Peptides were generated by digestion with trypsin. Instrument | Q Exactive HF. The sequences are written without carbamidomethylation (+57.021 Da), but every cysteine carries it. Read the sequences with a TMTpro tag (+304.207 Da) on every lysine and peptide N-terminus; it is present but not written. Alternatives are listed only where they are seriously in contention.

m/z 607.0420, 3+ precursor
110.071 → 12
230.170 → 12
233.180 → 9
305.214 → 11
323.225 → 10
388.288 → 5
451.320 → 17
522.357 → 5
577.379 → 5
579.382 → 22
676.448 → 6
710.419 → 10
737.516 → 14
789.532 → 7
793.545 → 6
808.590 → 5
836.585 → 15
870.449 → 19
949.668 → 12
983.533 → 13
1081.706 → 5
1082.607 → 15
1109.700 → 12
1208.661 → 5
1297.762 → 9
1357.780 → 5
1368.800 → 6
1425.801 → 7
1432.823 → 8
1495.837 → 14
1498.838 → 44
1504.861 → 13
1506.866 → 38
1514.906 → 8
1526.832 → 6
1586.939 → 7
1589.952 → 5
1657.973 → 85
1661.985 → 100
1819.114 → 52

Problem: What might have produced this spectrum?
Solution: KVICMGAK
Posterior probability: 0.99

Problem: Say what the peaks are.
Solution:
  305.214 intact tag
  451.320 y1+
  522.357 y2+
  579.382 y3+
  710.419 y4+
  737.516 b1+
  808.590 a2+
  836.585 b2+
  870.449 y5+
  949.668 b3+
  983.533 y6+
  1081.706 a4+
  1082.607 y7+
  1109.700 b4+
  1297.762 b6+
  1368.800 b7+
  1819.114 parent+